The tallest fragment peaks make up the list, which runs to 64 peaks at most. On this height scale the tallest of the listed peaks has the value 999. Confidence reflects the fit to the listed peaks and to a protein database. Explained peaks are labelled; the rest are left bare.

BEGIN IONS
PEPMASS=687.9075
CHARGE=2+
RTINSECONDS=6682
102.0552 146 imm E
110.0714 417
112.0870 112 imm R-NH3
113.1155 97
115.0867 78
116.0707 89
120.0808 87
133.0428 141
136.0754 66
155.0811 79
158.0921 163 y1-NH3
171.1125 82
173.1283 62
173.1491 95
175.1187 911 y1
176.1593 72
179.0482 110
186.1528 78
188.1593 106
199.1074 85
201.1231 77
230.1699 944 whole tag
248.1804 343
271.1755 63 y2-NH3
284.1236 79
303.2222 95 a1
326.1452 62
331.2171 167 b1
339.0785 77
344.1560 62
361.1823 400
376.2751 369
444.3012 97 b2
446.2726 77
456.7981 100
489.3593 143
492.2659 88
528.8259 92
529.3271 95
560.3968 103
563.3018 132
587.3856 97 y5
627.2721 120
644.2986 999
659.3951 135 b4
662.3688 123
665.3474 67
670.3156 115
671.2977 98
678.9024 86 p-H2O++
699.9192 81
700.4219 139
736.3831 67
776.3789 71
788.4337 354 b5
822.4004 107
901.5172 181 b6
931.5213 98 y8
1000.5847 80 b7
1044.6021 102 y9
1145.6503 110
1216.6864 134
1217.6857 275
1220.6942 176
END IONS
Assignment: (tmt)-TLSQELVSLR (high)
Molecular formula: C57[13C]4H108N15[15N]O19
Monoisotopic mass: 1373.8081 Da
Mass error: -5.6 ppm
Explained intensity: 36%
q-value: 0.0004
Source protein: Microtubule-associated tumor suppressor 1 homolog (Mtus1, Q5HZI1)
Residues: 892-901
Protein's organism: Mus musculus
Neutral mass: 1373.800 Da

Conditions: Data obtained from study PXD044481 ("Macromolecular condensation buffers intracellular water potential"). The sample comes from Mus musculus. Experimental condition: material: primary lung fibroblasts; tmt channels: control, hypoosmotic, hyperosmotic, low temperature, high temperature (duplicates) mixed in one run. The protease here was trypsin. The fragmentation method was HCD, and the measurements were made on Q Exactive.